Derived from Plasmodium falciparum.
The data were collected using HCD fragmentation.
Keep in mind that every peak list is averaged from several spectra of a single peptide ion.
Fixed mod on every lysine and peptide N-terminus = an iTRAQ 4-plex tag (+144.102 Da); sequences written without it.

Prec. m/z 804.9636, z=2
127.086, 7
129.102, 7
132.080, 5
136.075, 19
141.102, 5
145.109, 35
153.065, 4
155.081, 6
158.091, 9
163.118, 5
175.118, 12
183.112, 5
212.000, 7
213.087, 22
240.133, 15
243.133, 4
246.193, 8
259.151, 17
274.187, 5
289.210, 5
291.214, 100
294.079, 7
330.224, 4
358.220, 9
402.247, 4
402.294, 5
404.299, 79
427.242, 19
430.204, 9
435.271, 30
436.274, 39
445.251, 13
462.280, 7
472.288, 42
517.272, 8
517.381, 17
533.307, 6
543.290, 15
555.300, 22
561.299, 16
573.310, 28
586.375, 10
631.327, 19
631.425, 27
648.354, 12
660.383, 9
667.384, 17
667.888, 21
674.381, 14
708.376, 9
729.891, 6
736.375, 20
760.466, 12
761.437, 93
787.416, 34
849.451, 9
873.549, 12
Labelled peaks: y1 +K = 291.214, y2 +L = 404.299, y3 +L = 517.381, y4 +N = 631.425, y5 +E = 760.466, y6 +L = 873.549, b1 +N = 259.151, b2 +V = 358.220, b3 +S = 445.251, b4 +Q = 573.310, b5 +Y = 736.375, b6 +L = 849.451, y1-NH3 = 274.187, b3-H2O = 427.242, b4-H2O = 555.300, a2 = 330.224, a5 = 708.376, internal-LE = 243.133, immonium Y = 136.075, tag ion = 145.109
Candidates:
* NVSQYLENLLK, near certain, 99%
Mods: only the fixed ones | Matched intensity: 46% | Bonds covered: 10 of 10